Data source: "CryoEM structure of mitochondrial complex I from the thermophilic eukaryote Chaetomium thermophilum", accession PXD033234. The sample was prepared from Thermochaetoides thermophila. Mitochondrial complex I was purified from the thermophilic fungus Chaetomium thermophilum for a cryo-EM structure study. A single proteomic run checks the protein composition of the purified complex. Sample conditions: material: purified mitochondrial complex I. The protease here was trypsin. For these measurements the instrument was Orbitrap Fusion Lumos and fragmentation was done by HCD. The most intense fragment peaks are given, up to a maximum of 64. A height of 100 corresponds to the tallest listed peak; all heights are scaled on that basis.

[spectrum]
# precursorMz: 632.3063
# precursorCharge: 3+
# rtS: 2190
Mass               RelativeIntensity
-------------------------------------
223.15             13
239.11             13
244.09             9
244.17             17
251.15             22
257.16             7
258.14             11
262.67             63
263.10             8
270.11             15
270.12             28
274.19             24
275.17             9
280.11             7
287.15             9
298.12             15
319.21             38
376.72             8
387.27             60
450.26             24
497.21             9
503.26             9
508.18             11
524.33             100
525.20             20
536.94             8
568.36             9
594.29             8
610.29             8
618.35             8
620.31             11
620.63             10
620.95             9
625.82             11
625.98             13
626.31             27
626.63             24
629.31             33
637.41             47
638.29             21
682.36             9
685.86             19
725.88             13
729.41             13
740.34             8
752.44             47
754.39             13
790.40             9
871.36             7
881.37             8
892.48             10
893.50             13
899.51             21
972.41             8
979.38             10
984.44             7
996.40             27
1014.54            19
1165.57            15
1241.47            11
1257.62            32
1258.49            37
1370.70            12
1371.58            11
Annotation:
223.15	int. HL-CO
239.11	int. TH
244.09	int. GGE
251.15	int. HL
257.16	y2-NH3
262.67	y4^2
263.10	b5^2
274.19	y2
319.21	y5^2
376.72	y6^2
387.27	y3
450.26	y7^2
497.21	a5
508.18	b5-NH3
524.33	y4
525.20	b5
536.94	y14^3
594.29	y16^3
610.29	a6
620.31	y11-H2O^2
626.63	precursor-NH3^3
629.31	y11^2
637.41	y5
638.29	b6
685.86	y12^2
752.44	y6
754.39	y13^2
881.37	b9
899.51	y7
979.38	b10-NH3
996.40	b10
1014.54	y8
1241.47	b12-NH3
1257.62	y11
1258.49	b12
1370.70	y12
1371.58	b13
Match: NGDTHLGGEDFDIHLVR (confidence 0.99)
Elemental formula: C81H123N25O28
Error: +0.1 ppm
Bonds covered: 12 of 16
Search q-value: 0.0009
Protein: Iron-sulfur cluster biogenesis chaperone, mitochondrial (CTHT_0033740, G0S5V3)
Taxon: Chaetomium thermophilum
Precursor neutral mass: 1893.897 Da